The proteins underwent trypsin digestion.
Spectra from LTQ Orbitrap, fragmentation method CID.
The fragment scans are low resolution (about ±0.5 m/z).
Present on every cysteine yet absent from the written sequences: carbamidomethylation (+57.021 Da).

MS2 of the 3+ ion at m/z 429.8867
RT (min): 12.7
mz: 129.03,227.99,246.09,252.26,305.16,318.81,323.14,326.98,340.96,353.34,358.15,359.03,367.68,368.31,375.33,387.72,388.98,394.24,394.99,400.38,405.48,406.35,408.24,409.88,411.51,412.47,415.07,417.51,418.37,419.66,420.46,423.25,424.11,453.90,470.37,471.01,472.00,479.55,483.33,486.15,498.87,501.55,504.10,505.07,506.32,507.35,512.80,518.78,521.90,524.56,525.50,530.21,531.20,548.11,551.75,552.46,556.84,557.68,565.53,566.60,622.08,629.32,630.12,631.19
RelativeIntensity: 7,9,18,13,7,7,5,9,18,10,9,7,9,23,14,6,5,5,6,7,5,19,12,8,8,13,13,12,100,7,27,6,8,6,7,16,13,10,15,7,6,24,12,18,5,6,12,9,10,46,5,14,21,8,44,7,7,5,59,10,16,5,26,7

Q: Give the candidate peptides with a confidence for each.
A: ANHFLSDKEAR
Assignment confidence: very high
Other candidates: none close

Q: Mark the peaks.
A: 551.75 -> y9++ | 246.09 -> y2 | 483.33 -> y8++ | 375.33 -> y3 | 521.90 -> b9++ | 353.34 -> y6++ | 358.15 -> y3-NH3 | 409.88 -> y7++ | 424.11 -> p-H2O+++ | 470.37 -> b4 | 323.14 -> b3

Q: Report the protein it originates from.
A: DNA mismatch repair protein MutL (mutL, A0A2T5ILH6), residues 625 to 635.

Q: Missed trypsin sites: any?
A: 1 missed: after K8.

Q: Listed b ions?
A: b3, b4 and b9.